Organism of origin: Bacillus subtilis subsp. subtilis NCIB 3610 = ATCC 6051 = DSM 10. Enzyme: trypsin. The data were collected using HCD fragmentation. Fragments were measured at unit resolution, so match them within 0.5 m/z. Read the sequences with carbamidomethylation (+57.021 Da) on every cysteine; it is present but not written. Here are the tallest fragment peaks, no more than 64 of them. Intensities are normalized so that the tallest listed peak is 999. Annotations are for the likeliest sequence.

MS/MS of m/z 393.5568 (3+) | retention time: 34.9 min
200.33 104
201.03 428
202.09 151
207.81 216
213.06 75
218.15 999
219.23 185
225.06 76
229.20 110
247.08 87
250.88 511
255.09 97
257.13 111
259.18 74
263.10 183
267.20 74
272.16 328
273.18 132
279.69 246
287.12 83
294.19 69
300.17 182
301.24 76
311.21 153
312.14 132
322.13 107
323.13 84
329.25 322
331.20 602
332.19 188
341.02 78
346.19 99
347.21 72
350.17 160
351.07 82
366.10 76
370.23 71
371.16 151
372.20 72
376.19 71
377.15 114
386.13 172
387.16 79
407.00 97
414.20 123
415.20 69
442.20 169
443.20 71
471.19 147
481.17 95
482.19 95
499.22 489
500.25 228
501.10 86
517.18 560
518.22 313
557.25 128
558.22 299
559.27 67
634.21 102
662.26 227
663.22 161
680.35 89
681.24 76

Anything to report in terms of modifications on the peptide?
Nope.

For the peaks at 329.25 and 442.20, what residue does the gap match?
Difference 112.95, in line with leucine or isoleucine (L/I) (residue mass 113.08).

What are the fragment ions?
218.15 y2; 331.20 y3; 517.18 y4; 259.18 y4^2; 680.35 y5; 329.25 b3; 442.20 b4; 662.26 b6; 201.03 y2-NH3; 414.20 a4; 499.22 b5 or y4-H2O

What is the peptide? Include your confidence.
KAEIGYWIAK
Posterior probability: 0.99

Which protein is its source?
Putative ribosomal N-acetyltransferase YdaF (ydaF, P96579), residues 93 to 102.